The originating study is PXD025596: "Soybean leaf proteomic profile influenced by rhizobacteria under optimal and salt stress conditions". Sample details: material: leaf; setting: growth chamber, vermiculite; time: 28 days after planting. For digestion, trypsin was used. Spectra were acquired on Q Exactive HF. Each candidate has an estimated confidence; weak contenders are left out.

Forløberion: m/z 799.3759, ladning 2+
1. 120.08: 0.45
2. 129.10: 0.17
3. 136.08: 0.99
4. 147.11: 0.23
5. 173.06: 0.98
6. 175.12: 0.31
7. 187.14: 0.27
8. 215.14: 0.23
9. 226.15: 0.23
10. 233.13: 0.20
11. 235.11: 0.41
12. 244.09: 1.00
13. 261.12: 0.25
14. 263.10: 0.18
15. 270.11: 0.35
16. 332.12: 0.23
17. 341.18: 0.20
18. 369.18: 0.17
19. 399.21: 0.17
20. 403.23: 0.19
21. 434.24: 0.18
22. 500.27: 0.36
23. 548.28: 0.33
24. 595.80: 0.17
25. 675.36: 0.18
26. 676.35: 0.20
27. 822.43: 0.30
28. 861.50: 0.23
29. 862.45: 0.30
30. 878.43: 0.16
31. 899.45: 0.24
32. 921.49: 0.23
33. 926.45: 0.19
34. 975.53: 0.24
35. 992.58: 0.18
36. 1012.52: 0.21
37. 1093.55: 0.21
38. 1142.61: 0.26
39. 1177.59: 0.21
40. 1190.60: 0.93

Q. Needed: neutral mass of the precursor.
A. 1596.737 Da, i.e. (m/z − 1.00728) × 2.

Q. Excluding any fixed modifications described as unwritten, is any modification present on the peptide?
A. None.

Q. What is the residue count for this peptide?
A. A total of 14 residues.

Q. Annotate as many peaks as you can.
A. y1 +R 175.12; y4 +PEF 548.28; y5 +Q 676.35; y7 +SV 862.45; y8 +L 975.53; y10 +SD 1177.59; b2 +DF 263.10; b3-H2O 332.12; a2 235.11; imm F 120.08

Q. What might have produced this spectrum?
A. DFSASDLSVQPEFR
P(correct): 0.99
Not ruled out: nothing close

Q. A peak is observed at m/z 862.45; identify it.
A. m/z 862.45: y7, the last 7 residues (SVQPEFR), charge 1+.

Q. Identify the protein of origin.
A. Glycosyl hydrolase family 13 catalytic domain-containing protein (LOC100780405, I1LCL8), residues 328 to 341.

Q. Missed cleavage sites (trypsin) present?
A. Missed sites: 0.

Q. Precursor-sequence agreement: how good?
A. The m/z should be 799.3783 in theory, so the error is -3.0 ppm.